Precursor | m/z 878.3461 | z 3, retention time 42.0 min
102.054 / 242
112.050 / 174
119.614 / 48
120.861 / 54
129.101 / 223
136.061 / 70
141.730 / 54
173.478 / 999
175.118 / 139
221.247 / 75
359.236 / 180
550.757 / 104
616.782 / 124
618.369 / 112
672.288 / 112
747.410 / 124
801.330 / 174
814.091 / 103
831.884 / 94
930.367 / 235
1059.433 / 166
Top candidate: RGAEEEEEEEDDDS(ph)GEEMKALR (fairly confident, 90%)
Modified residues: phosphorylation on S14 | Theoretical neutral mass: 2632.0120 Da | Mass error: +1.7 ppm | Share of listed intensity explained: 40% | Bonds covered: 7 of 21 | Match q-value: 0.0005 | Taxon: Homo sapiens | Observed mass: 2632.016 Da
Annotated peaks:
m/z 102.054: immonium E
m/z 175.118: y1
m/z 359.236: y3
m/z 616.782: y11-H3PO4^2+
m/z 618.369: y5
m/z 672.288: b6
m/z 747.410: y6
m/z 801.330: b7
m/z 930.367: b8

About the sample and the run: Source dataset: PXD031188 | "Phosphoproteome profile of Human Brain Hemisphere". The sample was obtained from Homo sapiens. Conditions of this sample: material: brain, frontal cortex; hemisphere: left; extract: TiO2 phosphopeptide enrichment. Proteins were digested with trypsin. Acquisition details: instrument Orbitrap Fusion, fragmentation HCD.